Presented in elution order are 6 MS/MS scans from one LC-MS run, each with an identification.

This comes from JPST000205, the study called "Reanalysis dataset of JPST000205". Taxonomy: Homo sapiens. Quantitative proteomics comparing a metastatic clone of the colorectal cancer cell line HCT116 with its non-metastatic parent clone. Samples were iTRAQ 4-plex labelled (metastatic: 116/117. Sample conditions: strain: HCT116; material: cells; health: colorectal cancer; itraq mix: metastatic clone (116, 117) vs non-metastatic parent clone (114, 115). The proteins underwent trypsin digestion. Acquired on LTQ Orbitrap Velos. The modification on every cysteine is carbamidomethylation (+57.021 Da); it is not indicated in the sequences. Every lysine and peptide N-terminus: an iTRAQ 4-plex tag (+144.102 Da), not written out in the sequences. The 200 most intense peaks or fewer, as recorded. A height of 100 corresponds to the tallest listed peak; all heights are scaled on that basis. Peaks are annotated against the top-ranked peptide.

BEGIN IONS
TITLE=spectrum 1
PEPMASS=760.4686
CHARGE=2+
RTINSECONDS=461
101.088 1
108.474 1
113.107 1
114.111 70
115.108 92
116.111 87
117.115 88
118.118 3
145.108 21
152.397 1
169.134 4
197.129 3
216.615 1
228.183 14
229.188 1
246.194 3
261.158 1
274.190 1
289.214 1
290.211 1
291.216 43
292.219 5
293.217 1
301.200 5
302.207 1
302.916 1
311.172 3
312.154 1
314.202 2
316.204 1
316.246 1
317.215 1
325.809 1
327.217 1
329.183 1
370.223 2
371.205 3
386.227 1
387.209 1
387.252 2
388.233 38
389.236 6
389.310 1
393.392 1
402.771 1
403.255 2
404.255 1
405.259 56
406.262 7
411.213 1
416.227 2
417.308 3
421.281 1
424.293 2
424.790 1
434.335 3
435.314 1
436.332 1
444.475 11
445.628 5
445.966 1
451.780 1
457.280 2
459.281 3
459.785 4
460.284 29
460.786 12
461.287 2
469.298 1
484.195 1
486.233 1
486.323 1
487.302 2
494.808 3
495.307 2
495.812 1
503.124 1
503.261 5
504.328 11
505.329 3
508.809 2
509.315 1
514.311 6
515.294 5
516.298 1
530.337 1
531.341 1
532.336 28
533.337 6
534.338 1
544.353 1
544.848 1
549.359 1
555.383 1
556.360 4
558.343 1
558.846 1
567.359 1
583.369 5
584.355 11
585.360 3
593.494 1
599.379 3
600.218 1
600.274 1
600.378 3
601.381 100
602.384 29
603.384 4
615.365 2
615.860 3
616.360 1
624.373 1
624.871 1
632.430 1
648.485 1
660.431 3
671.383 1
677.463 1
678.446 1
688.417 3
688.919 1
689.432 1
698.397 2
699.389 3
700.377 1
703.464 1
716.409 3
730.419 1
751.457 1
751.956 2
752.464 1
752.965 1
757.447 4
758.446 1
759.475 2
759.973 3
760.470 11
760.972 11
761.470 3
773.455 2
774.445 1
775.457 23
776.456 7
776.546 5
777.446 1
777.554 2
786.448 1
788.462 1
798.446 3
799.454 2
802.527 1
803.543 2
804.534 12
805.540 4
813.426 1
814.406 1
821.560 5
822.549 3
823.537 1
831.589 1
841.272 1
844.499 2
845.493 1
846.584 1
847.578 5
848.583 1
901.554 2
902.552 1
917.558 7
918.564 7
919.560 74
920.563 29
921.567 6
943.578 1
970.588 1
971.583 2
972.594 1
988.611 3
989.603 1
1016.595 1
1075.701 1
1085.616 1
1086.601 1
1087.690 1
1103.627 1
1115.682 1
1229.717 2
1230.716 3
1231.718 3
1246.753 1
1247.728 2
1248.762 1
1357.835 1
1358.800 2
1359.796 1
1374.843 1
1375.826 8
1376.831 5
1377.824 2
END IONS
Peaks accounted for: 291.216 y(1) +K; 405.259 y(2) +N; 504.328 y(3) +V; 601.381 y(4) +P; 716.409 y(5) +D; 988.611 y(6) +K; 494.808 y(6)^2+; 1103.627 y(7) +D; 417.308 b(1) +K; 532.336 b(2) +D; 804.534 b(3) +K; 919.560 b(4) +D; 460.284 b(4)^2+; 508.809 b(5)^2+ +P; 1115.682 b(6) +V; 558.343 b(6)^2+; 1229.717 b(7) +N; 615.365 b(7)^2+; 274.190 y(1)-NH3; 388.233 y(2)-NH3; 487.302 y(3)-NH3; 583.369 y(4)-H2O; 584.355 y(4)-NH3; 698.397 y(5)-H2O; 699.389 y(5)-NH3; 970.588 y(6)-H2O; 971.583 y(6)-NH3; 1085.616 y(7)-H2O; 1086.601 y(7)-NH3; 901.554 b(4)-H2O; 389.310 a(1); 1087.690 a(6); 751.956 precursor-NH3^2+; 760.470 precursor^2+; 169.134 int. PV-CO; 197.129 int. PV; 311.172 int. PVN; 312.154 int. DPV; 503.261 int. DKD; 145.108 tag ion; 114.111 reporter ion; 115.108 reporter ion; 116.111 reporter ion; 117.115 reporter ion; 118.118 reporter ion 13C; 292.219 y(1) 13C; 389.236 y(2)-NH3 13C; 406.262 y(2) 13C; 460.786 b(4)^2+ 13C; 461.287 b(4)^2+ 13C2; 495.307 y(6)^2+ 13C; 495.812 y(6)^2+ 13C2; 505.329 y(3) 13C; 509.315 b(5)^2+ 13C; 533.337 b(2) 13C; 534.338 b(2) 13C2; 558.846 b(6)^2+ 13C; 585.360 y(4)-NH3 13C; 602.384 y(4) 13C; 603.384 y(4) 13C2; 752.464 precursor-NH3^2+ 13C; 752.965 precursor-NH3^2+ 13C2; 760.972 precursor^2+ 13C; 761.470 precursor^2+ 13C2; 805.540 b(3) 13C; 902.552 b(4)-H2O 13C; 920.563 b(4) 13C; 921.567 b(4) 13C2; 972.594 y(6)-NH3 13C
Proposed peptide: KDKDPVNK 99%

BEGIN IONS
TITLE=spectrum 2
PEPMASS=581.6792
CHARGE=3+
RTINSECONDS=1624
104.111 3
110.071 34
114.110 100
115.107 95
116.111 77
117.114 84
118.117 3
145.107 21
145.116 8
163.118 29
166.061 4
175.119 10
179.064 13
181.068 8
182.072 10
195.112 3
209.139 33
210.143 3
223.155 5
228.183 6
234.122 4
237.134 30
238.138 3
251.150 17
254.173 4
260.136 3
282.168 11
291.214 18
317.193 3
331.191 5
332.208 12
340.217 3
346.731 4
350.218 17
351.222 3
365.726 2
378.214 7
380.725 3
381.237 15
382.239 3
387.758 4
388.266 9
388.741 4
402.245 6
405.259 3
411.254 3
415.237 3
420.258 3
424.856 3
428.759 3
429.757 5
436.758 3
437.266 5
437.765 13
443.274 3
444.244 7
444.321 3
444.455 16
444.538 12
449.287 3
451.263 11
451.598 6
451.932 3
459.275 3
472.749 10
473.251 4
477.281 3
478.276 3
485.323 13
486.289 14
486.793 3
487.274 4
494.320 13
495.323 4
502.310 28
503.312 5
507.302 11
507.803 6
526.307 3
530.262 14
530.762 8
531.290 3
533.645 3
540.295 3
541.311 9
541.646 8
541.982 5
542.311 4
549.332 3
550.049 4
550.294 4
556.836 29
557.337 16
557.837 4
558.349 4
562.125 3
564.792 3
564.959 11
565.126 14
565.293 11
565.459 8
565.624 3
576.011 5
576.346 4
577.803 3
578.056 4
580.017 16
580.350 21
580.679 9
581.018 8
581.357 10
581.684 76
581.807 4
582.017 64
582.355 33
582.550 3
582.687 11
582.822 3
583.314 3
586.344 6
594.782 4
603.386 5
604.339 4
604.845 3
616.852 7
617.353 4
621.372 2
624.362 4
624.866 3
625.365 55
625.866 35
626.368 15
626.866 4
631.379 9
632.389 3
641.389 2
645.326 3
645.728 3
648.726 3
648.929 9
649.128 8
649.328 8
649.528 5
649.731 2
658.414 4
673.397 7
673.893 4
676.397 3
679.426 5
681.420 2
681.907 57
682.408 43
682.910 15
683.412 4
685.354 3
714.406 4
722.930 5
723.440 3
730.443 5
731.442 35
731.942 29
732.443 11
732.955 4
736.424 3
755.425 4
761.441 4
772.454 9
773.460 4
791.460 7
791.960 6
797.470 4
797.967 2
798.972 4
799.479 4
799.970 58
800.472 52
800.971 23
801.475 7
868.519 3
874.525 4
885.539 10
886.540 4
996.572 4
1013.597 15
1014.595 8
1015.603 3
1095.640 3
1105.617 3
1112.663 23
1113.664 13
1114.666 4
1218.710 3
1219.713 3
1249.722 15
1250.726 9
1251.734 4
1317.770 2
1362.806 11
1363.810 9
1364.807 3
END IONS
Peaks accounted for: 291.214 y(1) +K; 405.259 y(2) +N; 502.310 y(3) +P; 658.414 y(4) +R; 772.454 y(5) +N; 885.539 y(6) +L; 443.274 y(6)^2+; 1013.597 y(7) +Q; 507.302 y(7)^2+; 1112.663 y(8) +V; 556.836 y(8)^2+; 1249.722 y(9) +H; 625.365 y(9)^2+; 1362.806 y(10) +L; 681.907 y(10)^2+; 731.442 y(11)^2+ +V; 282.168 b(1) +H; 381.237 b(2) +V; 494.320 b(3) +L; 631.379 b(4) +H; 730.443 b(5) +V; 365.726 b(5)^2+; 429.757 b(6)^2+ +Q; 621.372 b(9)^2+ +LNR; 641.389 y(4)-NH3; 755.425 y(5)-NH3; 378.214 y(5)-NH3^2+; 868.519 y(6)-NH3; 996.572 y(7)-NH3; 1095.640 y(8)-NH3; 616.852 y(9)-NH3^2+; 673.397 y(10)-NH3^2+; 722.930 y(11)-NH3^2+; 254.173 a(1); 603.386 a(4); 576.011 precursor-NH3^3+; 581.684 precursor^3+; 209.139 int. HV-CO; 223.155 int. LH-CO; 237.134 int. HV; 251.150 int. LH; 350.218 int. VLH; 449.287 int. VLHV; 478.276 int. LHVQ; 110.071 imm(H); 114.110 reporter ion; 115.107 reporter ion; 116.111 reporter ion; 117.114 reporter ion; 118.117 reporter ion 13C; 210.143 int. HV-CO 13C; 238.138 int. HV 13C; 351.222 int. VLH 13C; 382.239 b(2) 13C; 495.323 b(3) 13C; 503.312 y(3) 13C; 507.803 y(7)^2+ 13C; 557.337 y(8)^2+ 13C; 557.837 y(8)^2+ 13C2; 576.346 precursor-NH3^3+ 13C; 582.017 precursor^3+ 13C; 582.355 precursor^3+ 13C2; 582.687 precursor^3+ 13C3; 617.353 y(9)-NH3^2+ 13C; 625.866 y(9)^2+ 13C; 626.368 y(9)^2+ 13C2; 626.866 y(9)^2+ 13C3; 673.893 y(10)-NH3^2+ 13C; 682.408 y(10)^2+ 13C; 682.910 y(10)^2+ 13C2; 683.412 y(10)^2+ 13C3; 731.942 y(11)^2+ 13C; 732.443 y(11)^2+ 13C2; 773.460 y(5) 13C; 886.540 y(6) 13C; 1014.595 y(7) 13C; 1015.603 y(7) 13C2; 1113.664 y(8) 13C; 1114.666 y(8) 13C2; 1250.726 y(9) 13C; 1251.734 y(9) 13C2; 1363.810 y(10) 13C; 1364.807 y(10) 13C2
Proposed peptide: HVLHVQLNRPNK 90%

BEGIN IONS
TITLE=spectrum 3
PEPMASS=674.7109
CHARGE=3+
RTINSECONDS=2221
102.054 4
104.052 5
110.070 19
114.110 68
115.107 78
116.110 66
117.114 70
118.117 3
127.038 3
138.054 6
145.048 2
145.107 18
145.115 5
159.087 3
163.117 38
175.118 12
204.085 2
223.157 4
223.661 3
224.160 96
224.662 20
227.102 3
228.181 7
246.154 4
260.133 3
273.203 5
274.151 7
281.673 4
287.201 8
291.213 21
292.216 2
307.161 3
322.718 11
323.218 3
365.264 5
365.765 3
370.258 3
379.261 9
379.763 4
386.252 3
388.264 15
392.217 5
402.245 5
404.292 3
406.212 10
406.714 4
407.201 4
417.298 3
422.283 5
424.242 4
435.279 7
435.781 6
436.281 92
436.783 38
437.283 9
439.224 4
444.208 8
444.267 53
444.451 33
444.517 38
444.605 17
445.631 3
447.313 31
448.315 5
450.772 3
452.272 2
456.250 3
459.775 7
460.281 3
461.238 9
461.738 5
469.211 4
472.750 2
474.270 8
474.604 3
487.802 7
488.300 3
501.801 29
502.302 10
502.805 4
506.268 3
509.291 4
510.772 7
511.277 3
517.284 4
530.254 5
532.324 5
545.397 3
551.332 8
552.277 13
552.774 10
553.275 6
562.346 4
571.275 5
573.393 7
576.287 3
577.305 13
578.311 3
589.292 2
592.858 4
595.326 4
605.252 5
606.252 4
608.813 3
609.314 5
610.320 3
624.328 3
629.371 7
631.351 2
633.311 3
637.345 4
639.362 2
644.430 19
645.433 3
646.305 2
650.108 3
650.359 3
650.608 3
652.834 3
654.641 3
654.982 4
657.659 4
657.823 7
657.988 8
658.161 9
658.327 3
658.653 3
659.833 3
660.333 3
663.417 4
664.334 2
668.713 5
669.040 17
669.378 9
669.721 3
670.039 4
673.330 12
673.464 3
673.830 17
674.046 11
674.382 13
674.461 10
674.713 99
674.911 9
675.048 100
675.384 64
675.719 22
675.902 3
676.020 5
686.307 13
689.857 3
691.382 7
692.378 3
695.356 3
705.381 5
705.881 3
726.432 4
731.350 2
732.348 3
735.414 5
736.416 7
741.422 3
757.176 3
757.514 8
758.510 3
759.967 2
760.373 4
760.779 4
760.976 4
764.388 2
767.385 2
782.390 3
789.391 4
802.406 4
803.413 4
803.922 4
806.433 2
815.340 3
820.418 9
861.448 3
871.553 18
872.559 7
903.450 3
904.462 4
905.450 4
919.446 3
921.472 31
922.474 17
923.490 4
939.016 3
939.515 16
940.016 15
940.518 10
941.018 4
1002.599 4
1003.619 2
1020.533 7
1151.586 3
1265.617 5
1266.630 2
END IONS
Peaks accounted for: 175.118 y(1) +R; 447.313 y(2) +K; 224.160 y(2)^2+; 562.346 y(3) +D; 281.673 y(3)^2+; 691.382 y(4) +E; 820.418 y(5) +E; 921.472 y(6) +T; 461.238 y(6)^2+; 1020.533 y(7) +V; 510.772 y(7)^2+; 1151.586 y(8) +M; 576.287 y(8)^2+; 1265.617 y(9) +N; 633.311 y(9)^2+; 689.857 y(10)^2+ +I; 803.413 y(13)^2+ +GVA; 417.298 b(1) +K; 573.393 b(3) +GV; 287.201 b(3)^2+; 644.430 b(4) +A; 322.718 b(4)^2+; 757.514 b(5) +I; 379.261 b(5)^2+; 871.553 b(6) +N; 436.281 b(6)^2+; 1002.599 b(7) +M; 501.801 b(7)^2+; 551.332 b(8)^2+ +V; 802.406 y(5)-H2O; 903.450 y(6)-H2O; 370.258 b(5)-H2O^2+; 592.858 b(9)-H2O^2+; 545.397 a(3); 668.713 precursor-H2O^3+; 669.040 precursor-NH3^3+; 674.713 precursor^3+; 102.054 imm(E); 104.052 imm(M); 145.107 tag ion; 114.110 reporter ion; 115.107 reporter ion; 116.110 reporter ion; 117.114 reporter ion; 118.117 reporter ion 13C; 224.662 y(2)^2+ 13C; 323.218 b(4)^2+ 13C; 379.763 b(5)^2+ 13C; 436.783 b(6)^2+ 13C; 437.283 b(6)^2+ 13C2; 448.315 y(2) 13C; 461.738 y(6)^2+ 13C; 502.302 b(7)^2+ 13C; 502.805 b(7)^2+ 13C2; 511.277 y(7)^2+ 13C; 645.433 b(4) 13C; 669.378 precursor-NH3^3+ 13C; 675.048 precursor^3+ 13C; 675.384 precursor^3+ 13C2; 675.719 precursor^3+ 13C3; 803.922 y(13)^2+ 13C; 872.559 b(6) 13C; 922.474 y(6) 13C; 1266.630 y(9) 13C
Proposed peptide: KGVAINMVTEEDKR 90%

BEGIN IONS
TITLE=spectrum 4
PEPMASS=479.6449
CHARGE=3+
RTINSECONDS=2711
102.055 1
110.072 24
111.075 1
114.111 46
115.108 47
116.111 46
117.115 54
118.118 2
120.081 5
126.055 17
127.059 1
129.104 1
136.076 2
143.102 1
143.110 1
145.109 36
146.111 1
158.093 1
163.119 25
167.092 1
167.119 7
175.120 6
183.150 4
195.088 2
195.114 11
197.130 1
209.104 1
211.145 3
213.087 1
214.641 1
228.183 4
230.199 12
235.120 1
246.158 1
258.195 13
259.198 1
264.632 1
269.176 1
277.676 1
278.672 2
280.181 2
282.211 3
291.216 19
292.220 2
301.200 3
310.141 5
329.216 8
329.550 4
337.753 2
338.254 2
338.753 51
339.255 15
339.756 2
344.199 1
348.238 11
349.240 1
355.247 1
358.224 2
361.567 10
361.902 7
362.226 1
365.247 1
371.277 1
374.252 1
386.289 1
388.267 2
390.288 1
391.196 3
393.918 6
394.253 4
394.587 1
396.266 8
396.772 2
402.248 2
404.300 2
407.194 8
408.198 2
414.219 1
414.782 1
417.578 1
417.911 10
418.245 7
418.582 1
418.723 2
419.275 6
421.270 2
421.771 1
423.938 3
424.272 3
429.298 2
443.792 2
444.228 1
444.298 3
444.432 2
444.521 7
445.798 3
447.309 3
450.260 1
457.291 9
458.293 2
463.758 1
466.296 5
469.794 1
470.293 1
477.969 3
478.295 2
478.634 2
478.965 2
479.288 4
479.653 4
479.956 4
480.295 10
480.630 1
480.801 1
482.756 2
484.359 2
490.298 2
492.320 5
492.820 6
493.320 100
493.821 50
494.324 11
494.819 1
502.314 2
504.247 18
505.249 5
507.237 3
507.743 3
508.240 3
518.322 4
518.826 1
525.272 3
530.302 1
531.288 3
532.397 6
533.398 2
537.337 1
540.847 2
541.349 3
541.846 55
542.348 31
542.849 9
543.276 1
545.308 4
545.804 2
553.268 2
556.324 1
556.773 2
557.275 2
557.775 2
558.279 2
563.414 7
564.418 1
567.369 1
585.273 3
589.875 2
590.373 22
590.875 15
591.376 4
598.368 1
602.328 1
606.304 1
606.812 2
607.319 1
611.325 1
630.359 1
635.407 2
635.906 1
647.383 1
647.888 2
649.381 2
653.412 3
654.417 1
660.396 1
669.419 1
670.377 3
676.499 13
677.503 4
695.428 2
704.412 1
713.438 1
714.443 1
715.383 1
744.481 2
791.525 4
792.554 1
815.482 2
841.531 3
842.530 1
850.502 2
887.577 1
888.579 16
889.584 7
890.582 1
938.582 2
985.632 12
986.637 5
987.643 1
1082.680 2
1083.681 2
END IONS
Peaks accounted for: 291.216 y(1) +K; 563.414 y(2) +K; 282.211 y(2)^2+; 676.499 y(3) +I; 338.753 y(3)^2+; 791.525 y(4) +D; 396.266 y(4)^2+; 888.579 y(5) +P; 985.632 y(6) +P; 493.320 y(6)^2+; 329.216 y(6)^3+; 1082.680 y(7) +P; 541.846 y(7)^2+; 361.567 y(7)^3+; 590.373 y(8)^2+ +P; 393.918 y(8)^3+; 258.195 b(1) +L; 355.247 b(2) +P; 230.199 a(1); 167.119 int. PP-CO; 195.114 int. PP; 213.087 int. PD; 310.141 int. PPD; 386.289 int. IK; 407.194 int. PPPD; 504.247 int. PPPPD; 598.368 int. PDIK; 695.428 int. PPDIK; 145.109 tag ion; 114.111 reporter ion; 115.108 reporter ion; 116.111 reporter ion; 117.115 reporter ion; 118.118 reporter ion 13C; 146.111 tag ion 13C; 259.198 b(1) 13C; 292.220 y(1) 13C; 329.550 y(6)^3+ 13C; 339.255 y(3)^2+ 13C; 339.756 y(3)^2+ 13C2; 361.902 y(7)^3+ 13C; 394.253 y(8)^3+ 13C; 394.587 y(8)^3+ 13C2; 396.772 y(4)^2+ 13C; 408.198 int. PPPD 13C; 493.821 y(6)^2+ 13C; 494.324 y(6)^2+ 13C2; 505.249 int. PPPPD 13C; 542.348 y(7)^2+ 13C; 542.849 y(7)^2+ 13C2; 564.418 y(2) 13C; 590.875 y(8)^2+ 13C; 591.376 y(8)^2+ 13C2; 677.503 y(3) 13C; 889.584 y(5) 13C; 890.582 y(5) 13C2; 986.637 y(6) 13C; 987.643 y(6) 13C2; 1083.681 y(7) 13C
Proposed peptide: LPPPPDIKK 99%

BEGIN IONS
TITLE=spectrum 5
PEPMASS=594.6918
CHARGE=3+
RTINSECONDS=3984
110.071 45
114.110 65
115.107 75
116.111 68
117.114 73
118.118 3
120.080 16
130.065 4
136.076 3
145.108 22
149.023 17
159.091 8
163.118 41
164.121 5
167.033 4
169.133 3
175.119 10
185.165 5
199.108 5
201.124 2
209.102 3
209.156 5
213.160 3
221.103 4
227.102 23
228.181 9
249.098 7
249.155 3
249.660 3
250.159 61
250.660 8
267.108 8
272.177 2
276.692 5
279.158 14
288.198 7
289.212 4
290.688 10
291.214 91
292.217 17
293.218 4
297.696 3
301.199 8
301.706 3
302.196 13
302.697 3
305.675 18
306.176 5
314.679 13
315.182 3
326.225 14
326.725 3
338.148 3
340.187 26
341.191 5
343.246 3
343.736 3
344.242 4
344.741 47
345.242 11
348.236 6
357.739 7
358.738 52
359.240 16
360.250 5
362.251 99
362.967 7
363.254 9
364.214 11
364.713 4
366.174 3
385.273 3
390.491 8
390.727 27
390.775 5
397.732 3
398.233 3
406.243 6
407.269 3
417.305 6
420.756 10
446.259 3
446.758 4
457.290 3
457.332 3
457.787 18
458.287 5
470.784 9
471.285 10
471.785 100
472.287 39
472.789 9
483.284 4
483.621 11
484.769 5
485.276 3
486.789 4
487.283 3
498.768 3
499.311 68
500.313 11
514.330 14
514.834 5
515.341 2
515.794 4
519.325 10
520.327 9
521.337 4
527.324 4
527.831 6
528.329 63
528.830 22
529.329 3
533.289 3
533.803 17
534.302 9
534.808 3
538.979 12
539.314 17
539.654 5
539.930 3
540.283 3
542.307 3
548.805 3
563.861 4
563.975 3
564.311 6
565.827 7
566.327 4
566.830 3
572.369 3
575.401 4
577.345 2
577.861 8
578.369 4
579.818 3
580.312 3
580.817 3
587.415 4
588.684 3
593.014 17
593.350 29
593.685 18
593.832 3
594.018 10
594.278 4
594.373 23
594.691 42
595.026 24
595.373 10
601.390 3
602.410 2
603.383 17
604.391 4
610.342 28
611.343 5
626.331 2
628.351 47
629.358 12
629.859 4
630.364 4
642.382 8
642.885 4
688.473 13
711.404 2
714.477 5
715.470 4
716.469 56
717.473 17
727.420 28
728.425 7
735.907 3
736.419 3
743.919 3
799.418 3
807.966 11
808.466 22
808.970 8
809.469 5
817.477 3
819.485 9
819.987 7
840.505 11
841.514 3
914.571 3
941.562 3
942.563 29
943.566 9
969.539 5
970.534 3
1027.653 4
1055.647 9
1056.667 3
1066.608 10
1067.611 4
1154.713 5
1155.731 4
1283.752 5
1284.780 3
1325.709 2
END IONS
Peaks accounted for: 291.214 y(1) +K; 362.251 y(2) +A; 499.311 y(3) +H; 250.159 y(3)^2+; 628.351 y(4) +E; 314.679 y(4)^2+; 727.420 y(5) +V; 364.214 y(5)^2+; 840.505 y(6) +L; 420.756 y(6)^2+; 969.539 y(7) +E; 485.276 y(7)^2+; 1066.608 y(8) +P; 533.803 y(8)^2+; 417.305 b(1) +K; 209.156 b(1)^2+; 603.383 b(2) +W; 302.196 b(2)^2+; 716.469 b(3) +L; 358.738 b(3)^2+; 942.563 b(5) +PE; 471.785 b(5)^2+; 1055.647 b(6) +L; 528.329 b(6)^2+; 1154.713 b(7) +V; 577.861 b(7)^2+; 1283.752 b(8) +E; 642.382 b(8)^2+; 344.242 y(2)-H2O; 610.342 y(4)-H2O; 305.675 y(4)-H2O^2+; 519.325 b(6)-H2O^2+; 688.473 a(3); 914.571 a(5); 1027.653 a(6); 588.684 precursor-H2O^3+; 594.691 precursor^3+; 185.165 int. LV-CO; 199.108 int. PE-CO; 209.102 int. HA; 213.160 int. LV; 227.102 int. PE; 249.098 int. EH-H2O; 267.108 int. EH; 340.187 int. LPE; 366.174 int. VEH; 110.071 imm(H); 159.091 imm(W); 145.108 tag ion; 114.110 reporter ion; 115.107 reporter ion; 116.111 reporter ion; 117.114 reporter ion; 118.118 reporter ion 13C; 250.660 y(3)^2+ 13C; 292.217 y(1) 13C; 293.218 y(1) 13C2; 302.697 b(2)^2+ 13C; 306.176 y(4)-H2O^2+ 13C; 315.182 y(4)^2+ 13C; 341.191 int. LPE 13C; 359.240 b(3)^2+ 13C; 363.254 y(2) 13C; 364.713 y(5)^2+ 13C; 472.287 b(5)^2+ 13C; 472.789 b(5)^2+ 13C2; 500.313 y(3) 13C; 528.830 b(6)^2+ 13C; 529.329 b(6)^2+ 13C2; 534.302 y(8)^2+ 13C; 534.808 y(8)^2+ 13C2; 595.026 precursor^3+ 13C; 604.391 b(2) 13C; 611.343 y(4)-H2O 13C; 629.358 y(4) 13C; 630.364 y(4) 13C2; 642.885 b(8)^2+ 13C; 717.473 b(3) 13C; 728.425 y(5) 13C; 841.514 y(6) 13C; 943.566 b(5) 13C; 1067.611 y(8) 13C
Proposed peptide: KWLPELVEHAK 99%

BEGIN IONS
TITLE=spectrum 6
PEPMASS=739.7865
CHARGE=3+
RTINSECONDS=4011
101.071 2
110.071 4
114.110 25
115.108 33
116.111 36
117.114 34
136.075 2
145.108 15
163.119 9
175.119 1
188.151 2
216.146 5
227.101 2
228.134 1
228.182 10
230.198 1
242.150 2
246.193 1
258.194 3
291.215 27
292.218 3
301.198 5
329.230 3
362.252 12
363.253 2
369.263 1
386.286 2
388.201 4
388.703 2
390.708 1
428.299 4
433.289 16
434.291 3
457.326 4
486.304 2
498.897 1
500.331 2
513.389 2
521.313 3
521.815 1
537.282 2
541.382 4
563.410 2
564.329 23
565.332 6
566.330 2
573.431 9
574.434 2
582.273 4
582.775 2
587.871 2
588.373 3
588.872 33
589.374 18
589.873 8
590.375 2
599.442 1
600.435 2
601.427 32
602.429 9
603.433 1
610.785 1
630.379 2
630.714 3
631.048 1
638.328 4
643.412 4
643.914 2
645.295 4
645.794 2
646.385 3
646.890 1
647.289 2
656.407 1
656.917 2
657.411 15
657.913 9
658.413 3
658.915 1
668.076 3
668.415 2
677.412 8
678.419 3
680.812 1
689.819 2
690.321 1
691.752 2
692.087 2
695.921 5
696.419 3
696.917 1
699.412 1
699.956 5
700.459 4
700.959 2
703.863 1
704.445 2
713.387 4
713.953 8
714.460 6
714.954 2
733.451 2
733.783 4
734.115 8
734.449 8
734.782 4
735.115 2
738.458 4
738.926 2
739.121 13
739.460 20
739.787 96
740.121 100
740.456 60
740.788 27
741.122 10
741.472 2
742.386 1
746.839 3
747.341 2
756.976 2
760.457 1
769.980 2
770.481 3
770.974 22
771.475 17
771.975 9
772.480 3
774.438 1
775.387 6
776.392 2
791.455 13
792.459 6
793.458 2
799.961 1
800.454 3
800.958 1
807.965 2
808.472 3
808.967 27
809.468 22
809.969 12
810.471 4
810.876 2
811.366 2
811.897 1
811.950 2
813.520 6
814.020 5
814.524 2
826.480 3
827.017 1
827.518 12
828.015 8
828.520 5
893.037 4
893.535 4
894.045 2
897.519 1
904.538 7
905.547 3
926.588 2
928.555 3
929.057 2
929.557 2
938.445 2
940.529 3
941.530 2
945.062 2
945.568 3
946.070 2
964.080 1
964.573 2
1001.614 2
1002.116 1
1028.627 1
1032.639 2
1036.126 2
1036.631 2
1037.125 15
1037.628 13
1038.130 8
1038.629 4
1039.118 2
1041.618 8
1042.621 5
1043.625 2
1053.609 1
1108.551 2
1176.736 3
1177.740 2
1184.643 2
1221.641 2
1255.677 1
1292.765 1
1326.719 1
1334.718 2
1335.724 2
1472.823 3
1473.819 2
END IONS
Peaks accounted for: 291.215 y(1) +K; 362.252 y(2) +A; 433.289 y(3) +A; 564.329 y(4) +M; 677.412 y(5) +I; 791.455 y(6) +N; 904.538 y(7) +L; 1176.736 y(8) +K; 588.872 y(8)^2+; 646.385 y(9)^2+ +D; 695.921 y(10)^2+ +V; 808.967 y(12)^2+ +PE; 945.062 y(13)^2+ +K; 630.379 y(13)^3+; 1001.614 y(14)^2+ +L; 668.076 y(14)^3+; 216.146 b(1) +A; 329.230 b(2) +L; 601.427 b(3) +K; 827.518 b(5) +PE; 926.588 b(6) +V; 1041.618 b(7) +D; 521.313 b(7)^2+; 657.411 b(8)^2+ +K; 713.953 b(9)^2+ +L; 770.974 b(10)^2+ +N; 893.037 b(12)^2+ +IM; 928.555 b(13)^2+ +A; 964.080 b(14)^2+ +A; 799.961 y(12)-H2O^2+; 800.454 y(12)-NH3^2+; 188.151 a(1); 573.431 a(3); 733.783 precursor-H2O^3+; 734.115 precursor-NH3^3+; 739.787 precursor^3+; 227.101 int. PE; 228.134 int. LN; 386.286 int. LK; 500.331 int. KLN; 826.480 int. PEVDKL; 145.108 tag ion; 114.110 reporter ion; 115.108 reporter ion; 116.111 reporter ion; 117.114 reporter ion; 292.218 y(1) 13C; 363.253 y(2) 13C; 434.291 y(3) 13C; 521.815 b(7)^2+ 13C; 565.332 y(4) 13C; 574.434 a(3) 13C; 589.374 y(8)^2+ 13C; 589.873 y(8)^2+ 13C2; 590.375 y(8)^2+ 13C3; 602.429 b(3) 13C; 603.433 b(3) 13C2; 630.714 y(13)^3+ 13C; 631.048 y(13)^3+ 13C2; 646.890 y(9)^2+ 13C; 657.913 b(8)^2+ 13C; 658.413 b(8)^2+ 13C2; 658.915 b(8)^2+ 13C3; 668.415 y(14)^3+ 13C; 678.419 y(5) 13C; 696.419 y(10)^2+ 13C; 696.917 y(10)^2+ 13C2; 714.460 b(9)^2+ 13C; 734.449 precursor-NH3^3+ 13C; 734.782 precursor-NH3^3+ 13C2; 735.115 precursor-NH3^3+ 13C3; 740.121 precursor^3+ 13C; 740.456 precursor^3+ 13C2; 740.788 precursor^3+ 13C3; 771.475 b(10)^2+ 13C; 771.975 b(10)^2+ 13C2; 772.480 b(10)^2+ 13C3; 792.459 y(6) 13C; 793.458 y(6) 13C2; 800.958 y(12)-NH3^2+ 13C; 809.468 y(12)^2+ 13C; 809.969 y(12)^2+ 13C2; 810.471 y(12)^2+ 13C3; 828.520 b(5) 13C; 893.535 b(12)^2+ 13C; 894.045 b(12)^2+ 13C2; 905.547 y(7) 13C; 929.057 b(13)^2+ 13C; 929.557 b(13)^2+ 13C2; 945.568 y(13)^2+ 13C; 946.070 y(13)^2+ 13C2; 1002.116 y(14)^2+ 13C; 1042.621 b(7) 13C; 1043.625 b(7) 13C2; 1177.740 y(8) 13C
Proposed peptide: ALKPEVDKLNIMAAK 99%